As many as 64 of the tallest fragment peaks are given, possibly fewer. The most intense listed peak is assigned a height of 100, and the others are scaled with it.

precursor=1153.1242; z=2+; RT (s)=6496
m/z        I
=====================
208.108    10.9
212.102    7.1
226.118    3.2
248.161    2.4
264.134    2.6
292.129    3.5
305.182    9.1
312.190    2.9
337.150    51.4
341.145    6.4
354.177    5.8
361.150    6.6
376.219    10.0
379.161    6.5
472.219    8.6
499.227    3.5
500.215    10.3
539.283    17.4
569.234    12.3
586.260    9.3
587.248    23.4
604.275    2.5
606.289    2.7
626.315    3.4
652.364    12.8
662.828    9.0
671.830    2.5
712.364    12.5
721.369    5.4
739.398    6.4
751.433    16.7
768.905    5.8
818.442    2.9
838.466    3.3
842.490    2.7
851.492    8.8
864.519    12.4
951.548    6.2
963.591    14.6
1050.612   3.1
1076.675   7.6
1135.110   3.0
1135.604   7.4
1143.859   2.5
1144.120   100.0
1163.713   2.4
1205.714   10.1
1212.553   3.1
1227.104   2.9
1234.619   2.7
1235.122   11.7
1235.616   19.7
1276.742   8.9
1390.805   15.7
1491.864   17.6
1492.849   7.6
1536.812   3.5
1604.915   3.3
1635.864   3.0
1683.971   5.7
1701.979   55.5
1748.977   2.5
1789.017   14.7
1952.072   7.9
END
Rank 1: QPQYSPLTNAEIVIVIYAGTK
Match probability: 0.99
Could also be: none in contention
Mods: none; Elemental formula: C106H169N25O32; Calculated monoisotopic mass: 2304.2365 Da; Share of listed intensity explained: 74%; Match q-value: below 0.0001; From protein: ATP synthase subunit alpha (atpA, A1B8N8); Location: 431-451; Species: Paracoccus denitrificans; Precursor neutral mass: 2304.234 Da; Residues whose order the peaks leave open: Q1-P2, L7-T8, T20-K21
Annotated peaks:
| m/z | ion |
|---|---|
| 208.108 | b2-H2O |
| 226.118 | b2 |
| 248.161 | y2 |
| 264.134 | internal QY-CO |
| 292.129 | internal QY |
| 305.182 | y3 |
| 312.190 | internal PLT |
| 337.150 | b3-NH3 |
| 354.177 | b3 |
| 361.150 | internal QYS-H2O |
| 376.219 | y4 |
| 379.161 | internal QYS |
| 499.227 | b4-H2O |
| 500.215 | b4-NH3 |
| 539.283 | y5 |
| 586.260 | b5-H2O |
| 587.248 | b5-NH3 |
| 604.275 | b5 |
| 626.315 | internal PLTNAE |
| 652.364 | y6 |
| 751.433 | y7 |
| 842.490 | y16-H2O²⁺ |
| 851.492 | y16²⁺ |
| 864.519 | y8 |
| 963.591 | y9 |
| 1076.675 | y10 |
| 1144.120 | precursor-H2O²⁺ |
| 1205.714 | y11 |
| 1212.553 | b11-NH3 |
| 1276.742 | y12 |
| 1390.805 | y13 |
| 1536.812 | b14-H2O |
| 1604.915 | y15 |
| 1635.864 | b15-H2O |
| 1683.971 | y16-H2O |
| 1701.979 | y16 |
| 1748.977 | b16-H2O |
| 1789.017 | y17 |
| 1952.072 | y18 |

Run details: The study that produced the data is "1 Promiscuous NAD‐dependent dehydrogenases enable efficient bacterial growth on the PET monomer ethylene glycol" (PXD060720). The specimen is from Paracoccus denitrificans SD1. The sample: material: cells. Proteins were subjected to digestion with trypsin. These are HCD spectra acquired on Orbitrap Exploris 480.